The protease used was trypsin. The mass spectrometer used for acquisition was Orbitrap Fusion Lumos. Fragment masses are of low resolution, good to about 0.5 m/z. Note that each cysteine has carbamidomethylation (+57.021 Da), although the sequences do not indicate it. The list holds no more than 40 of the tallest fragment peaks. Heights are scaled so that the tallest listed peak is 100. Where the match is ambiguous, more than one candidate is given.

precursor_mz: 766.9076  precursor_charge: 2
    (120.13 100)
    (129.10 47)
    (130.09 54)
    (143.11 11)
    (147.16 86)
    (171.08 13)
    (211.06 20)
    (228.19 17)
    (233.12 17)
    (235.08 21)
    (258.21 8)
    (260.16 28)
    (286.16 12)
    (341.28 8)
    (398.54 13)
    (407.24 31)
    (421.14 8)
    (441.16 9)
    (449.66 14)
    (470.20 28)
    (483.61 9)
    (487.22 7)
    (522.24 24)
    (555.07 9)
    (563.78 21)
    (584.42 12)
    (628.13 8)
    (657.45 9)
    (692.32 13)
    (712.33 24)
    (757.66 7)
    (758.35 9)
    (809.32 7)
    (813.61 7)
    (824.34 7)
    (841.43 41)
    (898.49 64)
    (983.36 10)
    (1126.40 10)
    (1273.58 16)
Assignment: ARLENQEGIDFIK
Chance of being right: 99%
PTMs: none; Monoisotopic mass: 1531.7995 Da; Precursor error: +0.8 ppm; Order taken from the database: A1-R2
Identified fragments:
    (120.13 100) = imm(F)
    (129.10 47) = y1-H2O
    (130.09 54) = y1-NH3
    (143.11 11) = ?
    (147.16 86) = y1
    (171.08 13) = ?
    (211.06 20) = b2-NH3
    (228.19 17) = b2
    (233.12 17) = ?
    (235.08 21) = ?
    (258.21 8) = ?
    (260.16 28) = y2
    (286.16 12) = ?
    (341.28 8) = b3
    (398.54 13) = ?
    (407.24 31) = y3
    (421.14 8) = b7^2
    (441.16 9) = ?
    (449.66 14) = b8^2
    (470.20 28) = b4
    (483.61 9) = ?
    (487.22 7) = ?
    (522.24 24) = y4
    (555.07 9) = ?
    (563.78 21) = b10^2
    (584.42 12) = b5
    (628.13 8) = ?
    (657.45 9) = ?
    (692.32 13) = y6
    (712.33 24) = b6
    (757.66 7) = ?
    (758.35 9) = ?
    (809.32 7) = ?
    (813.61 7) = ?
    (824.34 7) = b7-NH3
    (841.43 41) = b7
    (898.49 64) = b8
    (983.36 10) = ?
    (1126.40 10) = b10
    (1273.58 16) = b11